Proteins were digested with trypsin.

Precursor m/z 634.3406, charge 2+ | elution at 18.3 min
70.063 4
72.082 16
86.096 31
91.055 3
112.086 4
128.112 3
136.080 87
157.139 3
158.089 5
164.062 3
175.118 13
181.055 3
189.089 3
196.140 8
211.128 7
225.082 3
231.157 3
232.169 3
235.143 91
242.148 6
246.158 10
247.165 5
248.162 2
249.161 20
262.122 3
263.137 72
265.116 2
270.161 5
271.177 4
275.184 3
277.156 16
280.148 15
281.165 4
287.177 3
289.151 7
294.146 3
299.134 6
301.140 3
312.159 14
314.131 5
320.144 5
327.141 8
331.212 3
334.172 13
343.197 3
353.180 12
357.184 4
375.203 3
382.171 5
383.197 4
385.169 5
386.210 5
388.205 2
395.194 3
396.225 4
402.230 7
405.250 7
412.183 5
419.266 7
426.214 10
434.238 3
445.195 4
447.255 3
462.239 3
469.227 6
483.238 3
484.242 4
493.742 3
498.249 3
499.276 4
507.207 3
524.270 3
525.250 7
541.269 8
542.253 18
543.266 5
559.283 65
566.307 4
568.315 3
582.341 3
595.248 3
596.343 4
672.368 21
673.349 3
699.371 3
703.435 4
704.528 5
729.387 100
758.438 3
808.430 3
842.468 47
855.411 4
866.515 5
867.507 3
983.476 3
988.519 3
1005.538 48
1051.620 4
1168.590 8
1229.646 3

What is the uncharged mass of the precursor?
Evaluating 2 × (m/z − 1.00728) gives 1266.667 Da.

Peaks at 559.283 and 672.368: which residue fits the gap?
It works out to 113.085, which fits leucine or isoleucine (L/I) (residue mass 113.084).

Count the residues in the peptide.
A total of 11 residues.

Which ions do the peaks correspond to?
729.387 y7; 235.143 a2; 263.137 b2; 559.283 y5; 1005.538 y9; 842.468 y8; 86.096 immonium L/I; 672.368 y6; 249.161 YL-CO internal; 542.253 y5-NH3; 277.156 YL internal; 72.082 immonium V; 280.148 y5++; 175.118 y1; 334.172 YLG internal; 246.158 y2; 426.214 b3; 541.269 y5-H2O; 1168.590 y10; 158.089 y1-NH3; 314.131 PSE internal; 385.169 PSEA internal; 112.086 immonium R-NH3; 70.063 immonium P; 357.184 y3-H2O; 445.195 y4-NH3; 447.255 YLGI internal; 375.203 y3; 988.519 y9-NH3; 462.239 y4

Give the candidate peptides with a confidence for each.
- VYYLGIPSEAR [99%]